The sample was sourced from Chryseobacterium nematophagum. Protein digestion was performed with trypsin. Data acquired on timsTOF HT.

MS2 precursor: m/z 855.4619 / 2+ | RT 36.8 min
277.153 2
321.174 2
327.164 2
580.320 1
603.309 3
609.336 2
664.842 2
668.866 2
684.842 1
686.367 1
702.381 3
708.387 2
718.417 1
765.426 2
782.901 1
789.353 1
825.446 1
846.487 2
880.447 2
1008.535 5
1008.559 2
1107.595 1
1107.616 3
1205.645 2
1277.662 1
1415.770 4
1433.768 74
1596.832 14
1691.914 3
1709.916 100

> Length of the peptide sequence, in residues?
Its length is 15 residues.

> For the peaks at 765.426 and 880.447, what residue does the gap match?
The difference is 115.021, which corresponds to aspartate (D), residue mass 115.027.

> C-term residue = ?
Lysine, K.

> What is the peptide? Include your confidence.
IYPTQVKDVMTISSK 99%

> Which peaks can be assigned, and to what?
277.153 = b2, 321.174 = y3, 327.164 = internal-PTQ, 603.309 = b5, 609.336 = y11-H2O^2, 668.866 = y12^2, 686.367 = b12-H2O^2, 702.381 = b6, 708.387 = y13-H2O^2, 765.426 = y7, 880.447 = y8, 1008.535 = y9, 1107.616 = y10, 1415.770 = y13-H2O, 1433.768 = y13, 1596.832 = y14, 1709.916 = precursor

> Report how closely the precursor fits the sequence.
Taking 855.4608 as the calculated m/z, the error equals +1.3 ppm.